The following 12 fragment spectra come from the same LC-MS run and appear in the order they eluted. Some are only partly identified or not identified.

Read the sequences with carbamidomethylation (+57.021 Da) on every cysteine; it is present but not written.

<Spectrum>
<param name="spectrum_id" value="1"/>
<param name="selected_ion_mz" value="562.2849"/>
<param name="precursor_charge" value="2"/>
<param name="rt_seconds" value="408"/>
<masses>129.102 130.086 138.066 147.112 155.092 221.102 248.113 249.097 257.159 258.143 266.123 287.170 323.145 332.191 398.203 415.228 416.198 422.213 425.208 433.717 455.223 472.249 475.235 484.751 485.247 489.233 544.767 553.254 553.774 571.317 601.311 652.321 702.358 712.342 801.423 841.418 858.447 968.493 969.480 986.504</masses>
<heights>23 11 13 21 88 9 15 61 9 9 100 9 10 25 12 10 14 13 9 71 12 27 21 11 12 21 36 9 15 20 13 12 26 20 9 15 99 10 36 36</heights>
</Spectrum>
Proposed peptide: not identified
Measured neutral mass: 1122.555 Da

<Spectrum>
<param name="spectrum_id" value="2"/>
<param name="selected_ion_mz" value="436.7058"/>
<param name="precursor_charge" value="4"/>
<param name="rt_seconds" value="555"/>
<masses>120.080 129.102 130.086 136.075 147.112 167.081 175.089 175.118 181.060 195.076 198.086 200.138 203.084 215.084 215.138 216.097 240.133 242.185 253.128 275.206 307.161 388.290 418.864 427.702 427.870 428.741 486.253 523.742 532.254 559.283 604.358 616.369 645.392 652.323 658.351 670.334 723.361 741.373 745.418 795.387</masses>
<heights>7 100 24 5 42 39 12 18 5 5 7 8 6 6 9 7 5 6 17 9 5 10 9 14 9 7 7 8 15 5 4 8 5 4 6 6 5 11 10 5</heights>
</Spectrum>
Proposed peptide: no confident match
Measured neutral mass: 1742.794 Da

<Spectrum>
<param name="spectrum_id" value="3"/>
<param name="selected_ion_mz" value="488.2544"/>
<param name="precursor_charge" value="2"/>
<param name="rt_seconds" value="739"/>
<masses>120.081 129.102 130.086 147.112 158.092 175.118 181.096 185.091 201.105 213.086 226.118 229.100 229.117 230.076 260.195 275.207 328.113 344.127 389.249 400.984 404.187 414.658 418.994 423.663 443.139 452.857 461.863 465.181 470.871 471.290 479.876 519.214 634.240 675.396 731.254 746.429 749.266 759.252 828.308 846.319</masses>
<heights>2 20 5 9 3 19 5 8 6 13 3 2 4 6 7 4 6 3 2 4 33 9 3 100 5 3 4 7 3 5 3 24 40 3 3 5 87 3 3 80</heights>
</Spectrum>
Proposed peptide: no confident match
Measured neutral mass: 974.494 Da

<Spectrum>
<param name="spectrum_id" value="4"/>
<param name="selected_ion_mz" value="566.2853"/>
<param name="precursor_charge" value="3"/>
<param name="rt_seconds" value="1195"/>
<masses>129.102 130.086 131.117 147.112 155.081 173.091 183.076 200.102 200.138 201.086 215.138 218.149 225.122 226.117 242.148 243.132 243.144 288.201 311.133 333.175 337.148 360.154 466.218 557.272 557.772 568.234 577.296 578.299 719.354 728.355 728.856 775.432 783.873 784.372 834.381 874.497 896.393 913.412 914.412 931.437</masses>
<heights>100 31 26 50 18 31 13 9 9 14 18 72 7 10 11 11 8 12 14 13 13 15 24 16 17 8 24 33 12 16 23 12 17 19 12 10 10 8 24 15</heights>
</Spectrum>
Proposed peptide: no confident match
Measured neutral mass: 1695.834 Da

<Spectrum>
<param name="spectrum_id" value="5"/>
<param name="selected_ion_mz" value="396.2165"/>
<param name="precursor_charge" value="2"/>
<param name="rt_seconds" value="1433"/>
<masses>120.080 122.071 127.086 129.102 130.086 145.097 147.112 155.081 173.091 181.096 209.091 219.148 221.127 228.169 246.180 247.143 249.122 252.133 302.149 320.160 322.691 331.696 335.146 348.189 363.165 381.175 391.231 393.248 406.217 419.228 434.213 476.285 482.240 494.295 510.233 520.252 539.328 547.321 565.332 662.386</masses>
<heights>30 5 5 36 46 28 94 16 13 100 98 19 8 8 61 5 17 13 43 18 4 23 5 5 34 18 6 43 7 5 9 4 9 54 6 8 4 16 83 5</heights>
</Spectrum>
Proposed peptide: EPATFVK, probability 98%
Formula: C37H58N8O11 | Calculated monoisotopic mass: 790.4225 Da | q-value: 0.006 | Measured neutral mass: 790.418 Da
Marked peaks: b(2)-H2O 209.091, y(1) 147.112, y(5) 565.332, y(2) 246.180, y(4) 494.295, y(1)-NH3 130.086, y(3) 393.248, ATF-H2O internal 302.149, y(1)-H2O 129.102, immonium F 120.080, AT-CO internal 145.097, y(6)^2 331.696, FV-CO internal 219.148, ATF internal 320.160, b(4)-H2O 381.175, TF internal 249.122, y(5)-H2O 547.321, AT-H2O internal 155.081, AT internal 173.091, y(2)-H2O 228.169, TF-CO internal 221.127, y(6) 662.386, ATFV internal 419.228, TFV internal 348.189, FV internal 247.143, y(6)-H2O^2 322.691, y(4)-H2O 476.285

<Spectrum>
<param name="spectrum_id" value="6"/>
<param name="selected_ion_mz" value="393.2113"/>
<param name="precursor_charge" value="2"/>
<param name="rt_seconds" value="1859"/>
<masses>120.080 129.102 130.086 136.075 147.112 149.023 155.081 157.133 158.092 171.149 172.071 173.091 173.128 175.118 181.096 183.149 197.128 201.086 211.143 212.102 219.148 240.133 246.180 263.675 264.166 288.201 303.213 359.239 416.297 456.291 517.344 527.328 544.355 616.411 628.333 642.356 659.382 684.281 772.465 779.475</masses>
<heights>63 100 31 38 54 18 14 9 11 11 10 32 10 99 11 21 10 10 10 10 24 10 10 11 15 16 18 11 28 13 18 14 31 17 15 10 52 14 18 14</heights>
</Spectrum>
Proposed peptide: EPAEALR, probability 40%
Measured neutral mass: 784.408 Da
Marked peaks: y(1) 175.118, y(2) 288.201, y(3) 359.239, y(1)-NH3 158.092

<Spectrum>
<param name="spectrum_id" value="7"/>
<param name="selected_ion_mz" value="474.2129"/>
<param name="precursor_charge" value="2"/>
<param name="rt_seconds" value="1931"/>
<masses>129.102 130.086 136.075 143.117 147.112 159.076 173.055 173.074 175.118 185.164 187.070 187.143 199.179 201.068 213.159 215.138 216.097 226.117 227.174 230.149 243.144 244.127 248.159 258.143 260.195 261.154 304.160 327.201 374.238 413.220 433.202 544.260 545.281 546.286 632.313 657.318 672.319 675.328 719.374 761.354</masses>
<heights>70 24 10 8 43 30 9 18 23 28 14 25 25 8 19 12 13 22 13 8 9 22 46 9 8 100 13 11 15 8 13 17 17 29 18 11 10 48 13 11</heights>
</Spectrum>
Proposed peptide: DAESPSWR, probability 75%
Measured neutral mass: 946.411 Da
Marked peaks: a(2) 159.076, y(1) 175.118, y(5) 632.313, y(4) 545.281, b(2) 187.070, y(6) 761.354

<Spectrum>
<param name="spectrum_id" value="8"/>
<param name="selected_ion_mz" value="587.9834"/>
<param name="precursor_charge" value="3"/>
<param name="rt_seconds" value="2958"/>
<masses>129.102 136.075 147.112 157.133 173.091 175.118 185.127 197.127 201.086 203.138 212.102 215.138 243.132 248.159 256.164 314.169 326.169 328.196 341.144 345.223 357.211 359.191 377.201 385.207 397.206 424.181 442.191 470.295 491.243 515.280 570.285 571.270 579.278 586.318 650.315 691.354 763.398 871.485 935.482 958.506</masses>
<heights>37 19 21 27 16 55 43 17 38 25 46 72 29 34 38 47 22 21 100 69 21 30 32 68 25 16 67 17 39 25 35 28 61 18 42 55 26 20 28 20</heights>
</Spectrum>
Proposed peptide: not identified
Measured neutral mass: 1760.928 Da

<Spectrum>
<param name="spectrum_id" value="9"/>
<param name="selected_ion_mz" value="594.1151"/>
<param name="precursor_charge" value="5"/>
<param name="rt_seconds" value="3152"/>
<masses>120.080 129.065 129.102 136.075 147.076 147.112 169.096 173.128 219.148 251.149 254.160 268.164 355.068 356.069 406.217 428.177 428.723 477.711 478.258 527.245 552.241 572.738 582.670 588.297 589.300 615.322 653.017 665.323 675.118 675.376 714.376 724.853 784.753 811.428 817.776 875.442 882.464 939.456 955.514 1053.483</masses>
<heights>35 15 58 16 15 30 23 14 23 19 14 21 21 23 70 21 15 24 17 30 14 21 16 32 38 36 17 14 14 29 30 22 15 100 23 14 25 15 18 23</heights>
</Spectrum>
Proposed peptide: unassigned
Measured neutral mass: 2965.539 Da

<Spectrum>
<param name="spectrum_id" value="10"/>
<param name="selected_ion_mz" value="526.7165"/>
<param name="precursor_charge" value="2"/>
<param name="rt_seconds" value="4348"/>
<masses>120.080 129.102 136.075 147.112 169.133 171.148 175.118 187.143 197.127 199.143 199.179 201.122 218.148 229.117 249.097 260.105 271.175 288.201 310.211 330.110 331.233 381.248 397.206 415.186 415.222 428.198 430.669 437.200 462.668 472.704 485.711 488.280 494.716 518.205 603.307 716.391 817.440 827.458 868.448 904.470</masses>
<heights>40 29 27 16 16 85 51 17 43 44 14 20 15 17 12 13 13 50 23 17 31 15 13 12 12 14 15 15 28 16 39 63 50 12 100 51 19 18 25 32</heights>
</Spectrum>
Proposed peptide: no peptide assigned
Measured neutral mass: 1051.418 Da
A peptide near this m/z would explain some peaks: VVESMQSTLDAEIR (3+), giving y(1) 175.118, b(2) 199.143, y(2) 288.201, b(4) 415.222, y(4) 488.280, y(5) 603.307, y(6) 716.391, y(7) 817.440, y(8) 904.470

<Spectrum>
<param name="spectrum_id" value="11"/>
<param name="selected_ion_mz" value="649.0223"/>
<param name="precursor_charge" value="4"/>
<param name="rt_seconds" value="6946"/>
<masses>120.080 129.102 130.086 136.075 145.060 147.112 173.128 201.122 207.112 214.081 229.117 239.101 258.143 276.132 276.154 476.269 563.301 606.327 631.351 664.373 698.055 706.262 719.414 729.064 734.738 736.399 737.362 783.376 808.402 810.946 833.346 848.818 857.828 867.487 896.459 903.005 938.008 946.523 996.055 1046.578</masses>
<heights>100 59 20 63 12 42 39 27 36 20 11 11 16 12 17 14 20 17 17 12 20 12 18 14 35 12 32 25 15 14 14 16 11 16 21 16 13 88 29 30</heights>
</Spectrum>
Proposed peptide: no peptide assigned
Measured neutral mass: 2592.060 Da

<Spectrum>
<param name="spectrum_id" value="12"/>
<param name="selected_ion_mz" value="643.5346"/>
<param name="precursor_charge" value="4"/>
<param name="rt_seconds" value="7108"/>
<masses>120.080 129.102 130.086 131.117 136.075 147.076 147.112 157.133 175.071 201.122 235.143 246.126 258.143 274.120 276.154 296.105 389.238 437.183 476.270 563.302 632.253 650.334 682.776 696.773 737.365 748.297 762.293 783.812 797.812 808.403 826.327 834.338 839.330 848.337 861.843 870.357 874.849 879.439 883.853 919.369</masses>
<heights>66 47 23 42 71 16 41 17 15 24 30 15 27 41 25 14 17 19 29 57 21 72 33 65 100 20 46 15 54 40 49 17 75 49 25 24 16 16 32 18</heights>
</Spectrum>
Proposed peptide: unassigned
Measured neutral mass: 2570.109 Da

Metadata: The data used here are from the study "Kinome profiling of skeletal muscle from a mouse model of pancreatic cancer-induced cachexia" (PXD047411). Sample: Mus musculus. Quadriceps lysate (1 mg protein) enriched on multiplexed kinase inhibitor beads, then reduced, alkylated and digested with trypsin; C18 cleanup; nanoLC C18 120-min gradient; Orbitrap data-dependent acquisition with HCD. The sample: strain: C57BL/6J; material: quadriceps muscle; extract: multiplexed kinase inhibitor bead enrichment. Digested with trypsin. The spectra come from Q Exactive HF, and fragmentation was by HCD.